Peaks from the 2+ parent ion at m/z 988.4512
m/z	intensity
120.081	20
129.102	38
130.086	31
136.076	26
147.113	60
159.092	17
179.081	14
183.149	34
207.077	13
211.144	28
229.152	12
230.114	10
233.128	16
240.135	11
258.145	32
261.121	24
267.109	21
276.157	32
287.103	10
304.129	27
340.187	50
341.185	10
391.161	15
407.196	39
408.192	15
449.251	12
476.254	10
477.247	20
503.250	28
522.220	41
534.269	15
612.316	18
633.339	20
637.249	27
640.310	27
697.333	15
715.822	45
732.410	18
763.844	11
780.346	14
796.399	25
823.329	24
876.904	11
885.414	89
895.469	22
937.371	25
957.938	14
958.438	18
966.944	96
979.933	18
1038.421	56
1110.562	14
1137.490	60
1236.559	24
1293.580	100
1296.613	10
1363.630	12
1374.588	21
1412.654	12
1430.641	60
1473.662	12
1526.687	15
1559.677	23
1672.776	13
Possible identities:
1. (carb)-YPIEHGVVTNWDDMEK [fairly high]
Chemical formula: C87H126N22O29S | Precursor mass error: +4.9 ppm | Bond coverage: 15 of 15
Fragment annotation:
120.081	20	none
129.102	38	y1-H2O
130.086	31	y1-NH3
136.076	26	Y immonium
147.113	60	y1
159.092	17	W immonium
179.081	14	a1
183.149	34	int(PI-CO)
207.077	13	b1
211.144	28	int(PI)
229.152	12	none
230.114	10	none
233.128	16	none
240.135	11	none
258.145	32	y2-H2O
261.121	24	none
267.109	21	int(EH)
276.157	32	y2
287.103	10	none
304.129	27	b2
340.187	50	int(PIE)
341.185	10	none
391.161	15	none
407.196	39	y3
408.192	15	none
449.251	12	none
476.254	10	none
477.247	20	int(PIEH)
503.250	28	none
522.220	41	y4
534.269	15	int(PIEHG)
612.316	18	none
633.339	20	int(PIEHGV)
637.249	27	y5
640.310	27	none
697.333	15	none
715.822	45	y12^2
732.410	18	none
763.844	11	none
780.346	14	y13^2
796.399	25	none
823.329	24	y6
876.904	11	y15-NH3^2
885.414	89	y15^2
895.469	22	none
937.371	25	y7
957.938	14	none
958.438	18	none
966.944	96	none
979.933	18	parent-NH3^2
1038.421	56	y8
1110.562	14	none
1137.490	60	y9
1236.559	24	y10
1293.580	100	y11
1296.613	10	none
1363.630	12	none
1374.588	21	none
1412.654	12	none
1430.641	60	y12
1473.662	12	none
1526.687	15	none
1559.677	23	y13
1672.776	13	y14

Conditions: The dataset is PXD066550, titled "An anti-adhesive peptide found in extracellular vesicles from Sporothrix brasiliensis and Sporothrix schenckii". Material from Sporothrix sp. was analysed. Proteolytic enzyme: trypsin. The peptide ions were fragmented by HCD; the mass spectrometer was Orbitrap Exploris 480.